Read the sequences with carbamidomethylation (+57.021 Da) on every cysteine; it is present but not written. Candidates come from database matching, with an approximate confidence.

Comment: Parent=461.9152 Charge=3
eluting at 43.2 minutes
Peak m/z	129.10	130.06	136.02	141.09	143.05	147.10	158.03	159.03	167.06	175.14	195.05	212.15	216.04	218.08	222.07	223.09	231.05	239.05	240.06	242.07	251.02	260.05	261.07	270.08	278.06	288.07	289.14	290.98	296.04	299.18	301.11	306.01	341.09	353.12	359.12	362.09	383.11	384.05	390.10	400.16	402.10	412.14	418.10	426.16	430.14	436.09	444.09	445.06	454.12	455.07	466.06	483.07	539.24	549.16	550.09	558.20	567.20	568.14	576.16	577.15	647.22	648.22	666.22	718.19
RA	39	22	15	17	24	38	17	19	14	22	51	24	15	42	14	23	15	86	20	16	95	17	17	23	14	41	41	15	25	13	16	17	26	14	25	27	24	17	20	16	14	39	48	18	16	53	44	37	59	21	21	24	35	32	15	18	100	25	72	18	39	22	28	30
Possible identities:
* THGSALVAAGTEAAK [0.99]
Chemical formula: C58H98N18O21; Calculated mass: 1382.7154 Da; Mass error: +6.0 ppm; Explained intensity: 47%; Cleavages seen: 12 of 14; Protein match: Uncharacterized protein ORF123 (ORF123, F1D1E6); Residues: 32-46; Observed mass: 1382.724 Da; Termini: one end was not made by the enzyme; Residues the ladder does not order: T1-H2, G10-T11
Interpreted peaks:
y1: 147.10
y2: 218.08
y3: 289.14
y4: 418.10
y6: 576.16
y7: 647.22
y8: 718.19
b2: 239.05
b3: 296.04
b4: 383.11
b5: 454.12
b6: 567.20
b7: 666.22
y6-H2O: 558.20
b3-H2O: 278.06
b5-H2O: 436.09
b6-H2O: 549.16
a5: 426.16
y4-H2O or y9-H2O²⁺: 400.16
b5 M+1: 455.07
b6-H2O M+1: 550.09
b6 M+1: 568.14
y6 M+1: 577.15
y7 M+1: 648.22

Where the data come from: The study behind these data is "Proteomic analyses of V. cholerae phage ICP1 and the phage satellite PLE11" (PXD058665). Species in the dataset: Vibrio cholerae O1 biovar El Tor str. N16961 and Vibrio phage ICP1_2006_E. The sample: strain: ICP1_2006_Dha_E deltaCRISPR deltacas2-3; material: purified ICP1 virions; genotype: PLE-negative host; treatment: infection with ICP1_2006_Dha_E deltaCRISPR deltacas2-3 at MOI 2.5. Cleavage enzyme: trypsin. Which instrument and fragmentation? Orbitrap Fusion Lumos and HCD. Fragment m/z values are accurate only to about 0.5.